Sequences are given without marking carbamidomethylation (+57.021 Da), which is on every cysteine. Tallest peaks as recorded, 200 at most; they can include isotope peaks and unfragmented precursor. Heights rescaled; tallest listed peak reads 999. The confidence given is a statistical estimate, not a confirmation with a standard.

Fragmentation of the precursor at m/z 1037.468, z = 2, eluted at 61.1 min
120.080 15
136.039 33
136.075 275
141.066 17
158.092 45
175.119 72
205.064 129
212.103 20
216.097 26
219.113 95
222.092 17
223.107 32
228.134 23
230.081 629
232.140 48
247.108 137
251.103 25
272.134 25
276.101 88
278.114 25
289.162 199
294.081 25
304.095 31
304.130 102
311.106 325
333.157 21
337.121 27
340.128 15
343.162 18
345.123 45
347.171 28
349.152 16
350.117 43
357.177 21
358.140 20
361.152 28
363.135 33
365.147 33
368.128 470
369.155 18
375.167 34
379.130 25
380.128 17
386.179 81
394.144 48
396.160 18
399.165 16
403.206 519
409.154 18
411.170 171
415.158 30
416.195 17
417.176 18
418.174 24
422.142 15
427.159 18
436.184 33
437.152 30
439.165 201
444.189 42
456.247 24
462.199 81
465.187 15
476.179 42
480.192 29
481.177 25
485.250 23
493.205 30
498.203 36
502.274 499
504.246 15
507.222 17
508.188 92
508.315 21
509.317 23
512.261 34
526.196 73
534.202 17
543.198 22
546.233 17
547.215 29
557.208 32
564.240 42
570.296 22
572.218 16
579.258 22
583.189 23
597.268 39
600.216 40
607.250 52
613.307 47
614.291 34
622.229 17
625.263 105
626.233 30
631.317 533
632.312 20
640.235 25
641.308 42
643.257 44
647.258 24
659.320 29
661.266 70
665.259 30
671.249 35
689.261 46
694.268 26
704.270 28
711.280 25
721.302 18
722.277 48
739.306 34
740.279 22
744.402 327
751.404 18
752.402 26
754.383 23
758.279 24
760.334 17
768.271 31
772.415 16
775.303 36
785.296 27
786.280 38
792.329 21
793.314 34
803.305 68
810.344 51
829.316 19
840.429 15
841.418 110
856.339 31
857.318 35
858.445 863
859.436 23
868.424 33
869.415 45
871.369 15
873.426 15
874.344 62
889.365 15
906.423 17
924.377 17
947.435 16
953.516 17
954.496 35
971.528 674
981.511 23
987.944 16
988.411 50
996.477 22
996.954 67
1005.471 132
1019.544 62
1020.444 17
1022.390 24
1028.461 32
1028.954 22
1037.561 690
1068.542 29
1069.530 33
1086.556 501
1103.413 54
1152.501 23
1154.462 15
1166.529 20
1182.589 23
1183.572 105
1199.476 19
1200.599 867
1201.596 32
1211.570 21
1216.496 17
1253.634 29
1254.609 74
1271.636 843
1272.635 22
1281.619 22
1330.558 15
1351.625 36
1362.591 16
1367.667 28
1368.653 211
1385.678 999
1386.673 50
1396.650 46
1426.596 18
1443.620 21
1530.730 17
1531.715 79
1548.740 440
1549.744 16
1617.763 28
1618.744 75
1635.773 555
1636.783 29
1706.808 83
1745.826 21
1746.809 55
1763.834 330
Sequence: YM(ox)GASYNANDINLEVNGGR
Probability correct: 0.99
Competing matches: -
Backbone bonds with an ion: 17 of 18
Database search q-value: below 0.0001
From protein: Uncharacterized protein (KIW84_043268, A0A9D5AUG2)
Residues: 334-352
Organism: Pisum sativum
Stretches of unproven order: Y1-M2
Annotation: y13 (1385.678), y11 (1200.599), y8 (858.445), y12 (1271.636), y9 (971.528), y15 (1635.773), y6 (631.317), y4 (403.206), y10 (1086.556), y5 (502.274), b3 (368.128), y14 (1548.740), y17 (1763.834), y7 (744.402), b2 (311.106), imm. Y (136.075), y13-NH3 (1368.653), b4 (439.165), y3 (289.162), a4 (411.170), b2-CH4SO (247.108), precursor-CH4SO++ (1005.471), int(M(ox)G) (205.064), y8-NH3 (841.418), b6-CH4SO (625.263), y11-NH3 (1183.572), b3-CH4SO (304.130), b5-H2O (508.188), int(M(ox)GA) (276.101), y16 (1706.808), b5-CH4SO (462.199), y4-NH3 (386.179), y14-NH3 (1531.715), y15-NH3 (1618.744), y12-NH3 (1254.609), b5 (526.196), y1 (175.119), a6 (661.266), b7 (803.305), b8 (874.344), y17-NH3 (1746.809), b10 (1103.413), b8-CH4SO (810.344), y13 13C (1386.673), y2 (232.140), y6-H2O (613.307), b6 (689.261), y1-NH3 (158.092), b3-H2O (350.117), b7-NH3 (786.280), a5 (498.203), b8-NH3 (857.318), y9-NH3 (954.496), b6-H2O (671.249), b7-CH4SO (739.306), y6-NH3 (614.291), b4-CH4SO (375.167), int(M(ox)GAS) (363.135), int(SYN) (365.147), y10-NH3 (1069.530), int(ASYN) (436.184), int(SY-CO) (223.107), precursor-H2O++ (1028.461), y11 13C (1201.596), int(NAND) (415.158), y15 13C (1636.783), y10-H2O (1068.542), y12-H2O (1253.634), y15-H2O (1617.763), y13-H2O (1367.667), b7-H2O (785.296), int(GAS) (216.097), int(SY) (251.103), int(YN) (278.114), y3-NH3 (272.134), int(DINL) (456.247), y5-NH3 (485.250), y11-H2O (1182.589), int(IN) (228.134), b11-CH4SO (1152.501), y12 13C (1272.635), precursor-H2O++ 13C (1028.954), b13 (1443.620), y17-H2O (1745.826), int(NLE) (357.177), b11-NH3 (1199.476), b13-NH3 (1426.596), int(NDI) (343.162), y14-H2O (1530.730), b11 (1216.496), y9-H2O (953.516), int(YNA) (349.152), y14 13C (1549.744), y8-H2O (840.429)

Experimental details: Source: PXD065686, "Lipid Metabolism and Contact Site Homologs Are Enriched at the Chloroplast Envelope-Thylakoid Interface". This one is from Lathyrus oleraceus. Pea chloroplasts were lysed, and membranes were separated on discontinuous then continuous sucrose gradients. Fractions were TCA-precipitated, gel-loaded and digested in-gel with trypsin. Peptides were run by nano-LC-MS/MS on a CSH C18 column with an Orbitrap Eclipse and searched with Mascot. Experimental condition: material: chloroplast membrane fraction; extract: sucrose gradient membrane fraction, in-gel tryptic digest. Protein cleavage by trypsin. Which instrument? Orbitrap Eclipse.